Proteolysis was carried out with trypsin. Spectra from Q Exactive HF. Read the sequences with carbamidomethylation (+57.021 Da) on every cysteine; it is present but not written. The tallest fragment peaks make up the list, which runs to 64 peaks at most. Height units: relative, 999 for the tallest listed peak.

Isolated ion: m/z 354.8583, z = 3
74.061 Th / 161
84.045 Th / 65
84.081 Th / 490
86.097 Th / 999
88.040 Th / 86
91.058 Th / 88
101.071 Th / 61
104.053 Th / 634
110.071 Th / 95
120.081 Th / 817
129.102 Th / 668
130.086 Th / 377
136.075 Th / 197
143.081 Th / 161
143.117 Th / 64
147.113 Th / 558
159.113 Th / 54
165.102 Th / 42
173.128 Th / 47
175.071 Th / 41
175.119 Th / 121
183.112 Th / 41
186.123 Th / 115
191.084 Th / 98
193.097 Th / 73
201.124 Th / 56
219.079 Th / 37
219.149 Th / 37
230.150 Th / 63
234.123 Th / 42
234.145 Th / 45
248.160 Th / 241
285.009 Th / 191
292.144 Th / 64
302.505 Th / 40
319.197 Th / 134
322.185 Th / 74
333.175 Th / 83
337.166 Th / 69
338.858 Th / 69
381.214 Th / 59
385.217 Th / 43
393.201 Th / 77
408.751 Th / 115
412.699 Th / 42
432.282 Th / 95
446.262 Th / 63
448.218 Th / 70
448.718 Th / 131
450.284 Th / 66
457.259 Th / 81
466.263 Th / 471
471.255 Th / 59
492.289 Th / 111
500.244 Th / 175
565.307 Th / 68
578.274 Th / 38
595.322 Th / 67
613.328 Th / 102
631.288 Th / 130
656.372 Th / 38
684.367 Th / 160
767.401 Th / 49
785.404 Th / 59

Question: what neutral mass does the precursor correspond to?
M = (m/z − 1.00728) × 3 = 1061.553 Da.

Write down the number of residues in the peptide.
9 residues.

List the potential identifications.
- MDRLDLATK | 99%

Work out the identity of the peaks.
y_1+ 147.113, y_1++ 74.061, y_2+ 248.160, y_3+ 319.197, y_4+ 432.282, y_7++ 408.751, y_8++ 466.263, b_5+ 631.288, y_1-H2O+ 129.102, y_1-NH3+ 130.086, y_2-H2O+ 230.150, y_6-NH3++ 322.185, y_8-H2O++ 457.259, a_2+ 219.079, int DRL 385.217, int DRLD 500.244, immonium K-NH3 84.081, immonium L/I 86.097, immonium D 88.040, immonium M 104.053

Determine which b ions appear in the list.
b5.

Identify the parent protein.
Coatomer subunit epsilon (100113719, A0A7M7LJG4), residues 150 to 158.